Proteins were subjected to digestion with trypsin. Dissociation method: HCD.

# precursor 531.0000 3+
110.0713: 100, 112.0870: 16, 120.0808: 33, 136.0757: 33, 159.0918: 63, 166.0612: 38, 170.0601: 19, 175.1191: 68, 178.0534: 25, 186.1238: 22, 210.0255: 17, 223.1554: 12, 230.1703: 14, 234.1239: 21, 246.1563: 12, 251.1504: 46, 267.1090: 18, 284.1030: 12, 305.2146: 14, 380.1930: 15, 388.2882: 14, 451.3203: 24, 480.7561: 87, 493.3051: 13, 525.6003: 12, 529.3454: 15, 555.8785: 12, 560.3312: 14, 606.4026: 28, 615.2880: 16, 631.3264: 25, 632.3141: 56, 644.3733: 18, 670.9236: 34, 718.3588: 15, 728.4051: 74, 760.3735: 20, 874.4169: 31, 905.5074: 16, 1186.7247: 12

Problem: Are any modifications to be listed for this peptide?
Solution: Yes. Modification(s): a TMTpro tag on K7 and a TMTpro tag on K8.

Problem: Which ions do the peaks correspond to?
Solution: H immonium 110.07, a2+ 223.16, b2+ 251.15, whole tag 305.21, b3+ 380.19, y1+ 451.32, y7+++ 493.31, y4++ 555.88, y5++ 606.40, y6++ 670.92

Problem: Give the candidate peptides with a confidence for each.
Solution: IHETNLK[TMTpro]K[TMTpro]
Reliability: 0.98